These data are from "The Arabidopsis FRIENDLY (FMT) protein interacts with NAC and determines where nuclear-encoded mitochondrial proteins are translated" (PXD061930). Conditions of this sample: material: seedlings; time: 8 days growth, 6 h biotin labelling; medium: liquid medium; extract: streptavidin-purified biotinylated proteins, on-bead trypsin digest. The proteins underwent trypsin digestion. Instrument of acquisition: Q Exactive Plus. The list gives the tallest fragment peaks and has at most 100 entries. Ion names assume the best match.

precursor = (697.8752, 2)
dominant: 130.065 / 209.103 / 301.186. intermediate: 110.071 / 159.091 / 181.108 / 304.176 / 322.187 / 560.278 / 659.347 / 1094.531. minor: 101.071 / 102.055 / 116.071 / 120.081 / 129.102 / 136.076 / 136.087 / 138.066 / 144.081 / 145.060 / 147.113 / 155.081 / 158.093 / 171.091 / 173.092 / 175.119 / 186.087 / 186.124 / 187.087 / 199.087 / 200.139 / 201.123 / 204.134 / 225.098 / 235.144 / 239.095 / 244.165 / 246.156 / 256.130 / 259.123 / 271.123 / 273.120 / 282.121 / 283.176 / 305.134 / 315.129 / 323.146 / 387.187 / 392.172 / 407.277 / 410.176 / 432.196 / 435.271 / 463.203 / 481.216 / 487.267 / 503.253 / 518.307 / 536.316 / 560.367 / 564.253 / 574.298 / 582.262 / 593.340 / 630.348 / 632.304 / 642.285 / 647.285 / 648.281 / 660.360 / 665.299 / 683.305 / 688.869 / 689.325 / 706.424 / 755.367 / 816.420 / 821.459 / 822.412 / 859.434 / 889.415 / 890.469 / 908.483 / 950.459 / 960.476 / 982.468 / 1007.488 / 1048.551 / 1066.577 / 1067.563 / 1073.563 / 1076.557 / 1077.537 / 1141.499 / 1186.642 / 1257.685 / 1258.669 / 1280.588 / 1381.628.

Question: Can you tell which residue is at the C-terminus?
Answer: Lysine, written K.

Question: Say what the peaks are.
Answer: y3 301.186, b2 209.103, imm. H 110.071, a2 181.108, b3 322.187, b3-H2O 304.176, imm. W 159.091, y1-H2O 129.102, y1 147.113, y11 1186.642, b4 435.271, y2 204.134, y9 960.476, b9 908.483, y5 574.298, b10-H2O 1076.557, y10 1073.563, y8 859.434, y4 487.267, b9-H2O 890.469, y12 1257.685, y3-H2O 283.176, a4 407.277, y6 689.325, parent-H2O^2+ 688.869, b6 593.340, int PG 155.081, y2-H2O 186.124, b7 706.424, int TGID 387.187, b5-H2O 518.307, b5 536.316

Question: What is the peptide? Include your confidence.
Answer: HALITGIDSWPGK
P(correct): 0.99